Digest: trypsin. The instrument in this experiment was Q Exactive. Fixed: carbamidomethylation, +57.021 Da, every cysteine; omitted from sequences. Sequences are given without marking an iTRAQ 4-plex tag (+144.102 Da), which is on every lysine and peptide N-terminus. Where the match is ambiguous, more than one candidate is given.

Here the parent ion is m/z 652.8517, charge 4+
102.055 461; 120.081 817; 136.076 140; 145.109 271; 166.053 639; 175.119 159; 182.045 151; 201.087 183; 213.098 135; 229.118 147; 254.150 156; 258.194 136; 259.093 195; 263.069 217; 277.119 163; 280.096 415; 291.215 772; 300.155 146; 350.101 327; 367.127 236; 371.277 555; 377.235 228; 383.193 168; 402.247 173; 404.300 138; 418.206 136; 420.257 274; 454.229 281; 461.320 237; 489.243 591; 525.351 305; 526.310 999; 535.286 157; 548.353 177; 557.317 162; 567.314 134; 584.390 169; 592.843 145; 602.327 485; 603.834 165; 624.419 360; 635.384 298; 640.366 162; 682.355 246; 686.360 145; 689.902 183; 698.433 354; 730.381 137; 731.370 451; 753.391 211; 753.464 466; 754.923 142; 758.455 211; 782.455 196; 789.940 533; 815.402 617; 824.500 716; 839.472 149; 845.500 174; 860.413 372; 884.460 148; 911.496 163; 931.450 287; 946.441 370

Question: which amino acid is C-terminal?
The residue is lysine (K).

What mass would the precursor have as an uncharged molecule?
By the relation M = (m/z − 1.00728) × 4, M is 2607.378 Da.

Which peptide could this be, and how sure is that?
SDAALEEAVAEVLDHRPIEQK 0.99

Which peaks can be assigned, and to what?
102.055 (imm(E)) | 145.109 (whole tag) | 291.215 (y1) | 300.155 (internal-EAV) | 402.247 (y2-NH3) | 418.206 (b3) | 489.243 (b4) | 526.310 (y7^2) | 602.327 (b5) | 640.366 (y9^2) | 689.902 (y10^2) | 731.370 (b6) | 758.455 (y5) | 789.940 (y12^2) | 839.472 (y13^2) | 860.413 (b7) | 931.450 (b8)

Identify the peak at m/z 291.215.
m/z 291.215 corresponds to y1, i.e. the last residue (K), charge 1+.

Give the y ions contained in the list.
y1, y5, y7, y9, y10, y12 and y13.

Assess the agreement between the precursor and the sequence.
m/z (calc) = 652.8510; error = +1.1 ppm.

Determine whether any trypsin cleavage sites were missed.
None present.